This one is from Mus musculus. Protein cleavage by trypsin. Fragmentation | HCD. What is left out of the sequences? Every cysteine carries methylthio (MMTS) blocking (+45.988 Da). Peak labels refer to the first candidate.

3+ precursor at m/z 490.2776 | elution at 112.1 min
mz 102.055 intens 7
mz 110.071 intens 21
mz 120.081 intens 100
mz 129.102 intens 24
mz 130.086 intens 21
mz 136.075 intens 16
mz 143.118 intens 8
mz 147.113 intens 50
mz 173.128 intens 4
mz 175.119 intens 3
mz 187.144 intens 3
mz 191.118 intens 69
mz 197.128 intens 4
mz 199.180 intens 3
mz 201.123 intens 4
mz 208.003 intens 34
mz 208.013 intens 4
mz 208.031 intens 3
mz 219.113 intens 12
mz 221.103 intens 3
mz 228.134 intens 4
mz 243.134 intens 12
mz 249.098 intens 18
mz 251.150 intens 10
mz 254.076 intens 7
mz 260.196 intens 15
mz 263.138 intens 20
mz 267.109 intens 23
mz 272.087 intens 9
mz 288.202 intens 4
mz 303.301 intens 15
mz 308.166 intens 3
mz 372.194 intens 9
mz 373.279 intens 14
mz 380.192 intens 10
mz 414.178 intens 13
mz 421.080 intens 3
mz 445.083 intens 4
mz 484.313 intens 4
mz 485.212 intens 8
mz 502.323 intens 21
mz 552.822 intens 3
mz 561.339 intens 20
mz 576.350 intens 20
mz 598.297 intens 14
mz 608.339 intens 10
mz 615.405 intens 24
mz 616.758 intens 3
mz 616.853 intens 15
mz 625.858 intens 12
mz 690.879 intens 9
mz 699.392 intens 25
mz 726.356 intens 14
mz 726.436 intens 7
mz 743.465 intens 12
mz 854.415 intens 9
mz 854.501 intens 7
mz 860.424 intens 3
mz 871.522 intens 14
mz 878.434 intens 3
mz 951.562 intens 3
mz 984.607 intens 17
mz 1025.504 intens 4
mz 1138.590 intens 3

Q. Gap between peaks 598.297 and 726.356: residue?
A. Peak-to-peak difference 128.059; matches glutamine (Q), residue mass 128.059.

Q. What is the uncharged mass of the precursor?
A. The neutral mass is 1467.811 Da, from (m/z − 1.00728) × 3.

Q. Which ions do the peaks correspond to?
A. 147.113 [y(1) +K], 260.196 [y(2) +I], 373.279 [y(3) +L], 187.144 [y(3)(2+)], 502.323 [y(4) +E], 615.405 [y(5) +L], 743.465 [y(6) +Q], 871.522 [y(7) +Q], 984.607 [y(8) +L], 561.339 [y(9)(2+) +H], 625.858 [y(10)(2+) +E], 699.392 [y(11)(2+) +F], 219.113 [b(2) +AF], 485.212 [b(4) +EH], 598.297 [b(5) +L], 726.356 [b(6) +Q], 854.415 [b(7) +Q], 129.102 [y(1)-H2O], 130.086 [y(1)-NH3], 484.313 [y(4)-H2O], 726.436 [y(6)-NH3], 854.501 [y(7)-NH3], 552.822 [y(9)-NH3(2+)], 616.853 [y(10)-H2O(2+)], 690.879 [y(11)-NH3(2+)], 191.118 [a(2)], 243.134 [int LE], 249.098 [int EH-H2O], 251.150 [int HL], 267.109 [int EH], 380.192 [int EHL], 414.178 [int FEH], 102.055 [imm. E], 110.071 [imm. H], 120.081 [imm. F]

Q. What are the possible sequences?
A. {"AFEHLQQLELIK": "99%"}

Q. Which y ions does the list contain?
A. y1, y2, y3, y4, y5, y6, y7, y8, y9, y10 and y11.

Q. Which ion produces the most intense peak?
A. m/z: 120.081 | Ion: imm. F | Description: the immonium ion of phenylalanine

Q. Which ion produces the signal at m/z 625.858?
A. m/z: 625.858 | Ion: y(10)(2+) | Description: the last 10 residues (EHLQQLELIK), charge 2+

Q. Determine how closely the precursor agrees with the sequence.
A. Calculated m/z: 490.2768; error: +1.6 ppm.